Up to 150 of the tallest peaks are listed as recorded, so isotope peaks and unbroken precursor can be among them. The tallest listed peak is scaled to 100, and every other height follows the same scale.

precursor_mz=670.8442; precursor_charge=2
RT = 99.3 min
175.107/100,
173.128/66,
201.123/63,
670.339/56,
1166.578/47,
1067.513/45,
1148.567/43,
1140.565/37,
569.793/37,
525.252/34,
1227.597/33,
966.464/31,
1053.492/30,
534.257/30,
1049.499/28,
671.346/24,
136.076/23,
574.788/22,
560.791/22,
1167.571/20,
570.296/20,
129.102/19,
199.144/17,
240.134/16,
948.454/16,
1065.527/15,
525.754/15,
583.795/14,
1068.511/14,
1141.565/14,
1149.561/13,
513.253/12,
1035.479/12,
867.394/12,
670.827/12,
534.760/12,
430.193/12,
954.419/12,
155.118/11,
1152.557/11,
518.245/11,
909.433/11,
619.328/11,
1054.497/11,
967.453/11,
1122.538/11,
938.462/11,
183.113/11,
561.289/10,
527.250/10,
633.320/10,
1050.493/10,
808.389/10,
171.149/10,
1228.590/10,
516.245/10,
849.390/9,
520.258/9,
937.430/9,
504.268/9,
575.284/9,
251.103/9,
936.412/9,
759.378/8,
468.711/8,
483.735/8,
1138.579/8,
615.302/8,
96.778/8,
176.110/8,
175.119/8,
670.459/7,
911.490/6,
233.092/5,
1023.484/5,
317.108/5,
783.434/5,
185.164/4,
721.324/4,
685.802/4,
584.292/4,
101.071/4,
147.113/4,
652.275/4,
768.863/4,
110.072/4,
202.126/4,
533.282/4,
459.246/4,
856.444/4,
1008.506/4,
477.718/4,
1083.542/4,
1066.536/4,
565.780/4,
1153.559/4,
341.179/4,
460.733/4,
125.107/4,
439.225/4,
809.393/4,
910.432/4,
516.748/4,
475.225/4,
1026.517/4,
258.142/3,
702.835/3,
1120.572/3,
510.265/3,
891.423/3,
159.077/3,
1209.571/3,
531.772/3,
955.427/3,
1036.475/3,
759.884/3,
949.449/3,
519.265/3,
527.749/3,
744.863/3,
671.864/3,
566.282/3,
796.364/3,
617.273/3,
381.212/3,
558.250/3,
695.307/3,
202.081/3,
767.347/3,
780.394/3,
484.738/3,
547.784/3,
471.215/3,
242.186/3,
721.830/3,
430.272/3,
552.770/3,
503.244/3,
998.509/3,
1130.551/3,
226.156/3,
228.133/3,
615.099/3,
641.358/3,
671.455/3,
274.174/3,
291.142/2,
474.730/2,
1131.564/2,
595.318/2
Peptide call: LSGGDQLHTGTVVG 99%
Formula: C56H93N17O21
Matched intensity: 58%
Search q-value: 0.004
Fragment ions: 101.071: imm Q, 110.072: imm H, 159.077: internal-TG, 171.149: internal-VV-28, 173.128: a2, 175.107: y2, 176.110: y2 M+1, 183.113: b2-18, 199.144: internal-VV, 201.123: b2, 202.081: internal-SGG, 202.126: b2 M+1, 240.134: b3-18, 258.142: b3, 274.174: y3, 317.108: internal-SGGD, 430.193: b5, 474.730: b10-18(2+), 475.225: b10-17(2+), 483.735: b10(2+), 525.252: b11-18(2+), 525.754: b11-18(2+) M+1, 533.282: y6, 534.257: b11(2+), 534.760: b11(2+) M+1, 558.250: b6, 574.788: b12-18(2+), 583.795: b12(2+), 584.292: b12(2+) M+1, 633.320: b13(2+), 780.394: a8, 783.434: y8, 808.389: b8, 809.393: b8 M+1, 891.423: b9-18, 909.433: b9, 910.432: b9 M+1, 911.490: y9, 938.462: a10, 948.454: b10-18, 949.449: b10-18 M+1, 966.464: b10, 1008.506: y10-18, 1026.517: y10, 1049.499: b11-18, 1065.527: y11-18, 1066.536: y11-18 M+1, 1067.513: b11, 1068.511: b11 M+1, 1083.542: y11, 1122.538: y12-18, 1138.579: a12, 1140.565: y12, 1141.565: y12 M+1, 1148.567: b12-18, 1149.561: b12-18 M+1, 1166.578: b12, 1167.571: b12 M+1, 1209.571: y13-18, 1227.597: y13, 1228.590: y13 M+1

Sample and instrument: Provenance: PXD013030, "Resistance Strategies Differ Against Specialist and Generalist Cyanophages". Recorded for this sample: organism: Synechococcus; treatment: cyanophage infection. Digested with trypsin. Note that the data were acquired on Q Exactive with HCD fragmentation.